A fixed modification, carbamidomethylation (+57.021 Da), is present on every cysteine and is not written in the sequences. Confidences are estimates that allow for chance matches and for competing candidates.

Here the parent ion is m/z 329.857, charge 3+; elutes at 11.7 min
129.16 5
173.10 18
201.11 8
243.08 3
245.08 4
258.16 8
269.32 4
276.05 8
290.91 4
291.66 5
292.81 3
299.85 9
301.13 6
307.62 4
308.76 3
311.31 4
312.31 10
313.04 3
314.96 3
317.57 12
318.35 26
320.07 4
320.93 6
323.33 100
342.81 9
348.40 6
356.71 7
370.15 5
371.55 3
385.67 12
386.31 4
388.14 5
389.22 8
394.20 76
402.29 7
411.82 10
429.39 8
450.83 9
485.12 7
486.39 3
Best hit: SLRQNLEK (0.99)
Theoretical neutral mass: 986.5509 Da
Backbone bonds with an ion: 4 of 7
Source protein: Amidophosphoribosyltransferase (purF, P65831)
Neutral mass: 986.549 Da
Explained peaks: y2 = 276.05, y3 = 389.22, y6++ = 394.20, y7++ = 450.83, b2 = 201.11, y2-H2O = 258.16, a2 = 173.10

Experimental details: This one is from Staphylococcus aureus subsp. aureus str. Newman. The digest was prepared with trypsin. Fragmentation | CID. Fragments were measured at unit resolution, so match them within 0.5 m/z.